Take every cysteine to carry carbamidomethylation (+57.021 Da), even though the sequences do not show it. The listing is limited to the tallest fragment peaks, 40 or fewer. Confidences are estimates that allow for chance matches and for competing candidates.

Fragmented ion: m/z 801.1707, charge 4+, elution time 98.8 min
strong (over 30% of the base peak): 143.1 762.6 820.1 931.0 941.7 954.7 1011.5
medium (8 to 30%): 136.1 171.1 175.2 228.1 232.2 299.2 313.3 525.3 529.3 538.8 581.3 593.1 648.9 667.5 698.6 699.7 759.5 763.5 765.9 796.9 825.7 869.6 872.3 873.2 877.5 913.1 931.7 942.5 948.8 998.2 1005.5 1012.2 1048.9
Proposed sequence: GIGLAGQMHGATLLGADDQVLRPGILWNDGR 99%
Precursor mass error: +0.7 ppm
Intensity explained: 69%
Residues whose order the peaks leave open: G1-I2, G6-M8, H9-L13, L21-D29
Annotated peaks: a2 (143.1); b2 (171.1); y1 (175.2); b3 (228.1); y2 (232.2); a4 (313.3); y11^2+ (648.9); y12^2+ (698.6); y13^2+ (762.6); parent-H2O^4+ (796.9); y14^2+ (820.1); y23^3+ (825.7); y15^2+ (877.5); y16^2+ (913.1); y26^3+ (931.0); y17^2+ (941.7); y27^3+ (954.7); y18^2+ (998.2); y29^3+ (1011.5)

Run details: Species listed for the study: Rhizobium sp. Leaf68 and Sphingomonas sp. Leaf257. The peptides result from digestion with trypsin. Acquisition: HCD on Orbitrap Fusion. The fragment scans are low resolution (about ±0.5 m/z).